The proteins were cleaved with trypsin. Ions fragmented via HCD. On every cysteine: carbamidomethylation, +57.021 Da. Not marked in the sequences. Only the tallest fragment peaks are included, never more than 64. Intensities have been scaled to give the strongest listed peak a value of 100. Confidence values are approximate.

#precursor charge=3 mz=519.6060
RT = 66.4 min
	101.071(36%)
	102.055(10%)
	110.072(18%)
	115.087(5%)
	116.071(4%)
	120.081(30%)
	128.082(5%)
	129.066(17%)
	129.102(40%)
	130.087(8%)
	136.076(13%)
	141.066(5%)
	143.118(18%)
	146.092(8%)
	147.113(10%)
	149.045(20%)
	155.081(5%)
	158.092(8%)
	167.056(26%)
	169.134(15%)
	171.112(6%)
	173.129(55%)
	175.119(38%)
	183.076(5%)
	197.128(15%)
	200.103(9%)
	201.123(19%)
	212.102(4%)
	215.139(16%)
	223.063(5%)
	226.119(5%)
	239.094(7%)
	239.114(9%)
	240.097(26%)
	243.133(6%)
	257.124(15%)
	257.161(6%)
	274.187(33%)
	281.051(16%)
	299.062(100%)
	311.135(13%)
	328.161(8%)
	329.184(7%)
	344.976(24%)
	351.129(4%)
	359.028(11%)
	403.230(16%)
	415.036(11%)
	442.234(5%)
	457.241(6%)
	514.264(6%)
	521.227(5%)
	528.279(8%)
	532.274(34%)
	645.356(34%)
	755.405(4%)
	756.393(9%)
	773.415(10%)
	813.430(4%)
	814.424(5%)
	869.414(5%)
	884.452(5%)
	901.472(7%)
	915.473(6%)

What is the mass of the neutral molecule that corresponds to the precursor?
1555.796 Da, calculated as (m/z − 1.00728) × 3.

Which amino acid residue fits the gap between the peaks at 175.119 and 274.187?
Here the gap is 99.068, a match for valine (V) with its residue mass of 99.068.

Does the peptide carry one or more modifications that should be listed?
Nope.

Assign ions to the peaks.
| m/z | ion |
|---|---|
| 175.119 | y1 +R |
| 274.187 | y2 +V |
| 403.230 | y3 +E |
| 532.274 | y4 +E |
| 645.356 | y5 +L |
| 773.415 | y6 +Q |
| 901.472 | y7 +Q |
| 201.123 | b2 +SL |
| 329.184 | b3 +Q |
| 457.241 | b4 +Q |
| 528.279 | b5 +A |
| 158.092 | y1-NH3 |
| 257.161 | y2-NH3 |
| 514.264 | y4-H2O |
| 755.405 | y6-H2O |
| 756.393 | y6-NH3 |
| 884.452 | y7-NH3 |
| 442.234 | y7-H2O^2 |
| 173.129 | a2 |
| 328.161 | int. QQA |
| 101.071 | immonium Q |
| 102.055 | immonium E |

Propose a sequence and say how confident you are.
SLQQAQQQLEEVR 99%

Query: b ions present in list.
b2, b3, b4 and b5.

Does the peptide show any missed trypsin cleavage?
No missed sites.